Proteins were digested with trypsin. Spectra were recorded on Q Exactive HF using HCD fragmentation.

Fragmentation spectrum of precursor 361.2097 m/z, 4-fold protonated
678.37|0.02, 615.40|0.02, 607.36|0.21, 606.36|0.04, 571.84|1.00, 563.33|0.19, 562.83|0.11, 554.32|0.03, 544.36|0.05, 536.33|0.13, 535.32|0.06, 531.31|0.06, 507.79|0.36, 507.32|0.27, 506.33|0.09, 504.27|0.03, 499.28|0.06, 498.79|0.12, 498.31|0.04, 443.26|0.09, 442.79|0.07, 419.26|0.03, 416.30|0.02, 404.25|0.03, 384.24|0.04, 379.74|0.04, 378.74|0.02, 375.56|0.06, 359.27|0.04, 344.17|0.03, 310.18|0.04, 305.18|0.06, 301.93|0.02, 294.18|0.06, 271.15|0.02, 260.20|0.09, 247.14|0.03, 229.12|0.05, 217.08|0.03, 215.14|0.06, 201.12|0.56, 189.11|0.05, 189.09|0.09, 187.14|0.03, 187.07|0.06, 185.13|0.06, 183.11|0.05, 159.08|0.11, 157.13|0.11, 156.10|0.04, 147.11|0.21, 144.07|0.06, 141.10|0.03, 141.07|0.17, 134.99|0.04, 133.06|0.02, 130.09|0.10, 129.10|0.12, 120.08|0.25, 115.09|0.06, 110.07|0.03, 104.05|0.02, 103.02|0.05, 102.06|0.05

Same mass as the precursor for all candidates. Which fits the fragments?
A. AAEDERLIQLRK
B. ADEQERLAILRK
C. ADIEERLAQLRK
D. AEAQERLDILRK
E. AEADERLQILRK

Choice C (ADIEERLAQLRK).

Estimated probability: 98%
Annotation: 102.06 immonium E | 129.10 y1-H2O | 130.09 y1-NH3 | 147.11 y1 | 159.08 a2 | 187.07 b2 | 416.30 y3 | 419.26 y10^3 | 442.79 y7^2 | 498.31 y8-H2O^2 | 507.32 y8^2 | 544.36 y4 | 562.83 y9-H2O^2 | 563.33 y9-NH3^2 | 571.84 y9^2 | 615.40 y5